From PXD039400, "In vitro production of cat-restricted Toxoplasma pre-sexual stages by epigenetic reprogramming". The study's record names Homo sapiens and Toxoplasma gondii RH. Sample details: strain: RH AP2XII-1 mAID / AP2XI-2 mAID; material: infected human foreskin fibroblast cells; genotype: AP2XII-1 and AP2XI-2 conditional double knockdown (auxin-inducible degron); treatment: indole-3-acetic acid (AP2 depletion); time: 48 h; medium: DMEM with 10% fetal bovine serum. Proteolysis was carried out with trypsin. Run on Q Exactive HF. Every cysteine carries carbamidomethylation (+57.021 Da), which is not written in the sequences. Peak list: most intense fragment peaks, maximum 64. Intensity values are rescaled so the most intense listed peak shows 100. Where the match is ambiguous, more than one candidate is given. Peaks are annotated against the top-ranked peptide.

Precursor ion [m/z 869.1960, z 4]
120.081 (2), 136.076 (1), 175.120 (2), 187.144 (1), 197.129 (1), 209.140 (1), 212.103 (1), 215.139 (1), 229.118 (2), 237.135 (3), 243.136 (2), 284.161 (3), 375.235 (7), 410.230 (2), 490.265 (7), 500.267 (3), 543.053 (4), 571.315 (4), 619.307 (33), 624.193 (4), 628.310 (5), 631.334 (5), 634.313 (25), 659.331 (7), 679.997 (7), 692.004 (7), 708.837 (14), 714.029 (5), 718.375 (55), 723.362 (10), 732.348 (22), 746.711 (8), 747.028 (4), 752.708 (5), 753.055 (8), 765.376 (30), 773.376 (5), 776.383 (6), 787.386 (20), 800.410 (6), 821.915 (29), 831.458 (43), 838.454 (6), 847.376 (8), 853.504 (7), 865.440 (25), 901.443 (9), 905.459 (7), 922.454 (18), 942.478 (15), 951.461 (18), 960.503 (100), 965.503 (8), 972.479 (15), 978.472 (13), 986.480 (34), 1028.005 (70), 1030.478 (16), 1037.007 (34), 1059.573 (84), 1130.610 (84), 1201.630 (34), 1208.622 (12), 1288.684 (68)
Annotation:
- 175.12: y1
- 375.24: y3
- 490.27: y4
- 619.31: y5
- 718.38: y6
- 831.46: y7
- 960.50: y8
- 1059.57: y9
- 1130.61: y10
- 1288.68: y12
- 237.14: b2
- 659.33: b5
- 787.39: b6
- 901.44: b7
- 1030.48: b8
- 708.84: b11++
- 765.38: b12++
- 821.92: b13++
- 865.44: b14++
- 922.45: b15++
- 634.31: b16+++
- 986.48: b17++
- 1037.01: b18++
- 1028.01: b18-H2O++
- 209.14: a2
- 631.33: a5
- 187.14: int TI-CO
- 197.13: int TI-H2O
- 215.14: int TI
- 229.12: int VE
- 243.14: int EI
- 120.08: F immonium
Candidate sequences:
1. HVQFFQNEKEEILSNGATISAAVELVEDSIR (confidence 99%)
Monoisotopic mass: 3472.7474 Da
Precursor error: +2.1 ppm
Protein: Eukaryotic translation initiation factor 3 subunit M (BN1205_006590, B9PQ71)
Location: 235-265
Measured neutral mass: 3472.755 Da
Residues the ladder does not order: H1-V2, Q3-F5, K9-E11, S20-A21, S29-I30